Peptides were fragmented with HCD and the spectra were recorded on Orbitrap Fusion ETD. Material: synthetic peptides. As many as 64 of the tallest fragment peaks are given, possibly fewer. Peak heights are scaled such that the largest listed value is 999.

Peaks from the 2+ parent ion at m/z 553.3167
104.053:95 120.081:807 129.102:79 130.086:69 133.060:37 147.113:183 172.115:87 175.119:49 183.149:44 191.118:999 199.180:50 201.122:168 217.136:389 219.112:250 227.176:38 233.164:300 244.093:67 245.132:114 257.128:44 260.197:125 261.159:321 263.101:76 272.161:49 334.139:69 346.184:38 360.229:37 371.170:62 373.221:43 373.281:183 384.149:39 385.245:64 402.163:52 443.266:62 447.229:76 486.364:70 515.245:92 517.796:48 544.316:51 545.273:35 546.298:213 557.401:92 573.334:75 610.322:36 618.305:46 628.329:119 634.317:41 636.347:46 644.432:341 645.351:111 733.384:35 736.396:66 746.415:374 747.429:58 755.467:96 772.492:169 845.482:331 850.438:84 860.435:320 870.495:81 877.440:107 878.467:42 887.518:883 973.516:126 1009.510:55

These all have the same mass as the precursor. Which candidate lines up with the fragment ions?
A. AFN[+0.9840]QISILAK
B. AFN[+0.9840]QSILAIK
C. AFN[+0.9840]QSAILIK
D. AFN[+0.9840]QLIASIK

Selected: C, AFN[+0.9840]QSAILIK. Ion types: b and y; matched: 7 for A, 9 for B, 11 for C and 8 for D.

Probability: 0.99
Fragment assignments:
120.081 → F immonium
129.102 → y1-H2O
130.086 → y1-NH3
147.113 → y1
191.118 → a2
199.180 → IL-CO internal
219.112 → b2
227.176 → IL internal
244.093 → N[+0.9840]Q internal
260.197 → y2
263.101 → FN[+0.9840] internal
272.161 → SAI internal
334.139 → b3
373.281 → y3
385.245 → SAIL internal
402.163 → N[+0.9840]QSA internal
486.364 → y4
517.796 → y9++
557.401 → y5
644.432 → y6
755.467 → y7-NH3
772.492 → y7
870.495 → y8-NH3
887.518 → y8